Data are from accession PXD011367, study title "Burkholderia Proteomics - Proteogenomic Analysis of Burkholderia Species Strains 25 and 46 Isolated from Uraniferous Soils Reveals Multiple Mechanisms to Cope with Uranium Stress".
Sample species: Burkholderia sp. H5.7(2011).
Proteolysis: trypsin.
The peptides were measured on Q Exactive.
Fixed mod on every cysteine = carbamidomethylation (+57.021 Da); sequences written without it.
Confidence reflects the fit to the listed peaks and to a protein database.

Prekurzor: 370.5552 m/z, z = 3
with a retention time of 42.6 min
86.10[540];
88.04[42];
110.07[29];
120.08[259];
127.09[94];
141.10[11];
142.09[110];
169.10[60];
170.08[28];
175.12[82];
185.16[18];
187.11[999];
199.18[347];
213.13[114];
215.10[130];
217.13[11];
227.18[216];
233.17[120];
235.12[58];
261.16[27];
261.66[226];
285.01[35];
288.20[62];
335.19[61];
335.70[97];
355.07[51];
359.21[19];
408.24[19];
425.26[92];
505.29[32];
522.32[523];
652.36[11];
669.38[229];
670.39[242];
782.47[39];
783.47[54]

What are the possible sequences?
DVLLFPHLR (confidence 0.99)

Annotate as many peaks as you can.
- imm. L/I, 86.10
- a1, 88.04
- imm. H, 110.07
- imm. F, 120.08
- y1, 175.12
- a2, 187.11
- int(LL-CO), 199.18
- y3²⁺, 213.13
- b2, 215.10
- int(LL), 227.18
- int(LF-CO), 233.17
- int(PH), 235.12
- int(LF), 261.16
- y4²⁺, 261.66
- y2, 288.20
- y5²⁺, 335.19
- y3-NH3, 408.24
- y3, 425.26
- y4-NH3, 505.29
- y4, 522.32
- y5-NH3, 652.36
- y5, 669.38
- y6, 782.47

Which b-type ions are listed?
b2.

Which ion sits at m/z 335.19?
m/z 335.19, ion y5²⁺, the last 5 residues (FPHLR), charge 2+.

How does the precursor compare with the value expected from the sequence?
The m/z calculates to 370.5537, so the error is +4.0 ppm.

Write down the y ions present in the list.
y1, y2, y3, y4, y5 and y6.